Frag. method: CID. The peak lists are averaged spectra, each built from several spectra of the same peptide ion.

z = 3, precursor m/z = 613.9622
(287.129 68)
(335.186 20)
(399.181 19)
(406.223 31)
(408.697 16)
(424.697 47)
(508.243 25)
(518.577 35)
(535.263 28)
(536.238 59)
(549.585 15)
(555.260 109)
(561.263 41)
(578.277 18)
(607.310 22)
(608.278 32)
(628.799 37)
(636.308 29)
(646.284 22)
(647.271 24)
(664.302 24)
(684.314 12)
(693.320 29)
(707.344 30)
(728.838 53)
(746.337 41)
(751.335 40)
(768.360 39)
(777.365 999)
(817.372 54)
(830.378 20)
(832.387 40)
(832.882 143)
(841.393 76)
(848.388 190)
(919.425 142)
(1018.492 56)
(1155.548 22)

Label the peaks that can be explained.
{"y3": 335.186, "y4": 406.223, "y5": 535.263, "y6": 664.302, "y7": 751.335, "y8": 848.388, "y8 2+": 424.697, "y9": 919.425, "y10": 1018.492, "y11": 1155.548, "y11 2+": 578.277, "y12 2+": 628.799, "y13 2+": 693.320, "y14 2+": 728.838, "y15 2+": 777.365, "y15 3+": 518.577, "y16 2+": 841.393, "y16 3+": 561.263, "b3": 287.129, "y8-H2O": 830.378, "y13-H2O 2+": 684.314, "y15-H2O 2+": 768.360, "y16-H2O 2+": 832.387, "y16-NH3 2+": 832.882, "precursor-NH3 3+": 608.278, "int PAET": 399.181, "int PAETH": 536.238}

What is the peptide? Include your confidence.
SAQPAETHVAPSEEATSK (prob. 99%)